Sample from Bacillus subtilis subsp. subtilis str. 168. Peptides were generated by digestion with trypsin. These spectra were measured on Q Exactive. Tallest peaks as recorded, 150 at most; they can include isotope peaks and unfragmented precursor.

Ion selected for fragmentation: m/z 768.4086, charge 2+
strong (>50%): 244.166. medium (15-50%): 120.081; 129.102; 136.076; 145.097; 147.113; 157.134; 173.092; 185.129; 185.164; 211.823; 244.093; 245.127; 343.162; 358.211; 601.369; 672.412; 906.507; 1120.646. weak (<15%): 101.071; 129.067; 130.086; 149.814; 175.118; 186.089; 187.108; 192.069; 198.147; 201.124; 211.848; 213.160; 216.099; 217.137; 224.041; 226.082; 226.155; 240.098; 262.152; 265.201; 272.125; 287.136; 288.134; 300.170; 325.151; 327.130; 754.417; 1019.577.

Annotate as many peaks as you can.
y1 +K at 147.113 | y2 +P at 244.166 | y5 +PFL at 601.369 | y6 +A at 672.412 | y8 +SF at 906.507 | y9 +L at 1019.577 | y10 +T at 1120.646 | b2 +TA at 173.092 | b3 +N at 287.136 | y1-H2O at 129.102 | y1-NH3 at 130.086 | y2-H2O at 226.155 | a2 at 145.097 | int(AN) at 186.089 | int(LS) at 201.124 | int(NE-CO) at 216.099 | int(NE-H2O) at 226.082 | int(NE) at 244.093 | int(PF) at 245.127 | int(PFL) at 358.211 | immonium F at 120.081

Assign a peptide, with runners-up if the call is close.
{"TANETLSFAPFLPK": "99%"}

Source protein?
Maltose phosphorylase (mdxK, O06993), residues 687 to 700.

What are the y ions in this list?
y1, y2, y5, y6, y8, y9 and y10.

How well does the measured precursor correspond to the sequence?
Since the calculated m/z is 768.4088, the error works out to -0.3 ppm.

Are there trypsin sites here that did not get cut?
The peptide contains none.